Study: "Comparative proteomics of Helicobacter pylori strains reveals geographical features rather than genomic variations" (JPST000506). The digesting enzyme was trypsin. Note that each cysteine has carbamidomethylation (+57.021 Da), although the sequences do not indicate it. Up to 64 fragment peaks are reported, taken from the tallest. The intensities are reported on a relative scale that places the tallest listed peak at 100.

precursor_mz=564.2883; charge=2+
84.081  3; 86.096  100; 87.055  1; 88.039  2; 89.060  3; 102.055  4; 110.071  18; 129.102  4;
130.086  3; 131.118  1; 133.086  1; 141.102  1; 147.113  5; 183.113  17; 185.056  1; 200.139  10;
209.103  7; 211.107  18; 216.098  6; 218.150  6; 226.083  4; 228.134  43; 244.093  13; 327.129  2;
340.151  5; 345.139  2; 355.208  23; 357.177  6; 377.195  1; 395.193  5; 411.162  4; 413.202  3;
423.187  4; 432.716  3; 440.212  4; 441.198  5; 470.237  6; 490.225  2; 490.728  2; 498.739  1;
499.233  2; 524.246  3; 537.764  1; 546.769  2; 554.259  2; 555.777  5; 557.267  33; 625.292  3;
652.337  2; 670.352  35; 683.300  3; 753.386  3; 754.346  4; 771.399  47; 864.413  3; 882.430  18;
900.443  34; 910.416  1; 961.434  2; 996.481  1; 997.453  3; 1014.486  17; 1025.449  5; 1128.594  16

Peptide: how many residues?
Number of residues: 10.

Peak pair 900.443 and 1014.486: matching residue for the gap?
Observed 114.043, residue mass 114.043, matched to asparagine (N).

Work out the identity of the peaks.
y1 147.11; y2 218.15; y3 355.21; y4 470.24; y5 557.27; y6 670.35; y7 771.40; y8 900.44; y9 1014.49; b2 228.13; b3 357.18; y1-H2O 129.10; y1-NH3 130.09; y6-H2O 652.34; y7-H2O 753.39; y7-H2O++ 377.20; y8-H2O 882.43; y9-H2O 996.48; y9-NH3 997.45; y9-H2O++ 498.74; y9-NH3++ 499.23; b2-NH3 211.11; b3-NH3 340.15; b4-H2O 440.21; b4-NH3 441.20; a2 200.14; precursor-NH3++ 555.78; internal HA 209.10; internal NE-CO 216.10; internal NE-H2O 226.08; internal NE 244.09; internal NET-H2O 327.13; internal NET 345.14; internal SDHA 411.16; K-NH3 immonium 84.08; L/I immonium 86.10; N immonium 87.06; D immonium 88.04; E immonium 102.06; H immonium 110.07

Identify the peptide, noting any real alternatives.
LNETLSDHAK
P(correct): 99%
Other contenders: none

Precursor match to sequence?
The calculated value is m/z 564.2882, and the resulting error is +0.2 ppm.